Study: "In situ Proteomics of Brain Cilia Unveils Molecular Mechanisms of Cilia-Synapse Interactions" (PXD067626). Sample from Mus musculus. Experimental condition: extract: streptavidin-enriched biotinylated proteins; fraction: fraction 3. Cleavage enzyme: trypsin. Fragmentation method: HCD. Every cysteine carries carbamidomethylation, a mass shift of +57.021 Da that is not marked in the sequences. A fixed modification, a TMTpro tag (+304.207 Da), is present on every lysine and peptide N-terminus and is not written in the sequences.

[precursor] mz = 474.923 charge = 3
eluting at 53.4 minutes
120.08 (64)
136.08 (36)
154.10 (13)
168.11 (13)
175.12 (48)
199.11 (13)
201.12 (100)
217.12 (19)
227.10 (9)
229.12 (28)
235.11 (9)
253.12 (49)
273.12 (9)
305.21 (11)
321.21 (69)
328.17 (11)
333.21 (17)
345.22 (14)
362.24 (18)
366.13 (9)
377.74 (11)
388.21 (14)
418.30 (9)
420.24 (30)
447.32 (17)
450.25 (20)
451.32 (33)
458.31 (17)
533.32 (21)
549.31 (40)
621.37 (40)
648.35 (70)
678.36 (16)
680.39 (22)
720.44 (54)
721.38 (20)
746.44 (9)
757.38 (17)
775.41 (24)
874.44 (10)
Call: DLDPEVFQR
Confidence: firm, 99%
Elemental formula: C57[13C]7H100N14[15N]2O20
Backbone bonds with an ion: 7 of 8
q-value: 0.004
Protein's organism: Mus musculus
Measured neutral mass: 1421.747 Da
Annotated peaks:
175.12 → y1
450.25 → y3
549.31 → y4
678.36 → y5
775.41 → y6
388.21 → y6 2+
420.24 → b1
533.32 → b2
648.35 → b3
874.44 → b5
120.08 → imm(F)
305.21 → whole tag